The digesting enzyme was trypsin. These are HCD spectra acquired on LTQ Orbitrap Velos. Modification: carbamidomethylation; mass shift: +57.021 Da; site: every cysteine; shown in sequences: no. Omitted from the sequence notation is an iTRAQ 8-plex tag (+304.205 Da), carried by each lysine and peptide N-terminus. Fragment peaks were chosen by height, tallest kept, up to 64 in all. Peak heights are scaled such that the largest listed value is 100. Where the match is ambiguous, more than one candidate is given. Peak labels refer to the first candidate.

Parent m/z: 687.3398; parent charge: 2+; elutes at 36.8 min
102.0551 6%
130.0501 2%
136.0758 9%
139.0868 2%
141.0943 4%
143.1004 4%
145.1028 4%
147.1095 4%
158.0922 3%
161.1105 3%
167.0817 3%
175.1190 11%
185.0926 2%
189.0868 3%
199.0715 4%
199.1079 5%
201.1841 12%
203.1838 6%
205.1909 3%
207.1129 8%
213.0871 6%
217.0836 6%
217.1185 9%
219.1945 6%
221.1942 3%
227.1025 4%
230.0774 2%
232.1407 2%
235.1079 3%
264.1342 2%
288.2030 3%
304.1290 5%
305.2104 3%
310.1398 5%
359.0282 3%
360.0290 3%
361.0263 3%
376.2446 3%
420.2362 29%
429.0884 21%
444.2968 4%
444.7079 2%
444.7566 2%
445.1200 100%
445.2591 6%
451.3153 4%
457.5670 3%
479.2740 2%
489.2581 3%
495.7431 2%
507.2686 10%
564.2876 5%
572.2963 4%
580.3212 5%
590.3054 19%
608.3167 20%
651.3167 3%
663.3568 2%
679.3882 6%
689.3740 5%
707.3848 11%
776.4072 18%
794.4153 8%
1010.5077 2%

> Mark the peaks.
102.0551  immonium E
199.1079  y2-H2O
217.1185  y2
305.2104  cleaved tag
420.2362  b1
479.2740  a2
489.2581  b2-H2O
507.2686  b2
580.3212  a3
590.3054  b3-H2O
608.3167  b3
679.3882  a4
689.3740  b4-H2O
707.3848  b4
776.4072  b5-H2O
794.4153  b5
1010.5077  b7-H2O

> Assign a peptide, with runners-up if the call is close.
1) DSTVSFSETP [99%]

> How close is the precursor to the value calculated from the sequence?
m/z calculated: 687.3405. Resulting error: -1.1 ppm.

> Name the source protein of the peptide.
FAS-associated death domain protein (Fadd, Q8R2E7, Rattus norvegicus), residues 199 to 208.